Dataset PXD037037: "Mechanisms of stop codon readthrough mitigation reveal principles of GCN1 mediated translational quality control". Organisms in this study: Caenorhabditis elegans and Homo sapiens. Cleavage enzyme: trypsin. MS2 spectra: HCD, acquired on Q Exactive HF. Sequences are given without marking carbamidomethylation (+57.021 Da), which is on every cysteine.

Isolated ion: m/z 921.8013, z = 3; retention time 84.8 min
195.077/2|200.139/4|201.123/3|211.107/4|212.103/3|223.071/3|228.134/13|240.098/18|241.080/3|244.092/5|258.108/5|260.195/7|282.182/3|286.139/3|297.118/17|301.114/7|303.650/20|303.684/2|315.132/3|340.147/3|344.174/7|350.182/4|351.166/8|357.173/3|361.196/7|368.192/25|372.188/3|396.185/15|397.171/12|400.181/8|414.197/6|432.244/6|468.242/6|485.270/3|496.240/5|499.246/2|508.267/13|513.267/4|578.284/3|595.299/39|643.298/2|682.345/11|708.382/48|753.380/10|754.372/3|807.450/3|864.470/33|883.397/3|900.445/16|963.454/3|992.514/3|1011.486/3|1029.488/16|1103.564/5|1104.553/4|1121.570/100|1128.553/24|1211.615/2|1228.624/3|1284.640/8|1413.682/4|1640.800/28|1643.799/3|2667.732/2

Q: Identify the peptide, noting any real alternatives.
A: VTFADAHRPKLNEGVVEFASYGDLK (prob. 0.99)

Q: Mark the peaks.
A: b2 at 201.12 | ADA internal at 258.11 | y2 at 260.20 | EGV internal at 286.14 | NEG internal at 301.11 | LNE internal at 357.17 | y7-H2O^2 at 368.19 | NEGV internal at 400.18 | LNEG internal at 414.20 | y4 at 432.24 | KLNE internal at 485.27 | y5-NH3 at 578.28 | y5 at 595.30 | y6 at 682.35 | y7 at 753.38 | y8 at 900.45 | y9-H2O at 1011.49 | y9 at 1029.49 | y10 at 1128.55 | y12 at 1284.64 | y13 at 1413.68 | y15 at 1640.80